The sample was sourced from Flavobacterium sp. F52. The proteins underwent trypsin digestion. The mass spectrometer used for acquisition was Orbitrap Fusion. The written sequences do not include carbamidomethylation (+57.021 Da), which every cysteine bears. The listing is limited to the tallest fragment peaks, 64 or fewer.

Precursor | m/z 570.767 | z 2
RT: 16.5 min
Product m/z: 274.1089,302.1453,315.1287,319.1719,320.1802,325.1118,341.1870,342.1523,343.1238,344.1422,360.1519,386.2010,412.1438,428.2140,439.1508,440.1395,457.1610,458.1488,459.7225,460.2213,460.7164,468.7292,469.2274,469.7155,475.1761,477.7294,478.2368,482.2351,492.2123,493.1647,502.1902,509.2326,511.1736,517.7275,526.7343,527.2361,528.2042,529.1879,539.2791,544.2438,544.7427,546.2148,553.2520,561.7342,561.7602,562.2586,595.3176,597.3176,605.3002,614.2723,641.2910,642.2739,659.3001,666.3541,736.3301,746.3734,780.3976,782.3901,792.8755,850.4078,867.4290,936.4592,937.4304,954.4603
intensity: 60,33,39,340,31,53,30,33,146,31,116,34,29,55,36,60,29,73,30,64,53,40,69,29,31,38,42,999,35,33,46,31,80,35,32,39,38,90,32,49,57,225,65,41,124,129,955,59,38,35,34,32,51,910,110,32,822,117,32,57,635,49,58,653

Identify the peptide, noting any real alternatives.
- DASSNALYGSR, 99%

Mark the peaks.
ion	m/z
y3-17	302.1453
y3	319.1719
b4-18	343.1238
int. ASSN	360.1519
int. SNAL	386.2010
b5-17	458.1488
y9-18^2	468.7292
b5	475.1761
y9^2	477.7294
y4	482.2351
b6-18	528.2042
b6-17	529.1879
b6	546.2148
parent-18^2	561.7602
parent-18^2 M+1	562.2586
y5	595.3176
b7-18	641.2910
b7-17	642.2739
b7	659.3001
y6	666.3541
y7	780.3976
y8-17	850.4078
y8	867.4290
y9-18	936.4592
y9-17	937.4304
y9	954.4603

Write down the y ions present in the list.
y3, y4, y5, y6, y7, y8 and y9.